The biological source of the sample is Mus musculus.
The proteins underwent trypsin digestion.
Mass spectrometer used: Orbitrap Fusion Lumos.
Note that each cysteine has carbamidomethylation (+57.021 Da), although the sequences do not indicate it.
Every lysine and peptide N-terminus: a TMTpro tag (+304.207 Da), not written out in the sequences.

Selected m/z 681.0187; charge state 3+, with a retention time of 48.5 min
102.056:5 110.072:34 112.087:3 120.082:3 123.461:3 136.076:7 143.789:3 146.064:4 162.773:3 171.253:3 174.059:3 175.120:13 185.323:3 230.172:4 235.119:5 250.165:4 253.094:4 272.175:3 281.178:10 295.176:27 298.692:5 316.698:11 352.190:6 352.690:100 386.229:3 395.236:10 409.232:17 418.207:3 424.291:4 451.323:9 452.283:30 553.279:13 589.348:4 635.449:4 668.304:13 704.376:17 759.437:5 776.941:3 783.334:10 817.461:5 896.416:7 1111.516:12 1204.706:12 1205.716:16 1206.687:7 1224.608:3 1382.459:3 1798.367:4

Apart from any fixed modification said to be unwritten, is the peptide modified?
None to report.

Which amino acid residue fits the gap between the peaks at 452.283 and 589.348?
The match is histidine (H): gap 137.065, residue mass 137.059.

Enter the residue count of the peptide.
14 residues long.

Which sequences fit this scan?
FHDLLSQLDDQYSR (confident)

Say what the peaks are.
352.690 [b3++]; 110.072 [imm H]; 452.283 [b1]; 295.176 [b2++]; 409.232 [b4++]; 704.376 [b3]; 668.304 [y5]; 553.279 [y4]; 175.120 [y1]; 1111.516 [y9]; 783.334 [y6]; 896.416 [y7]; 136.076 [imm Y]; 817.461 [b4]; 424.291 [a1]; 589.348 [b2]; 253.094 [int(HD)]; 1224.608 [y10]; 120.082 [imm F]; 112.087 [imm R-NH3]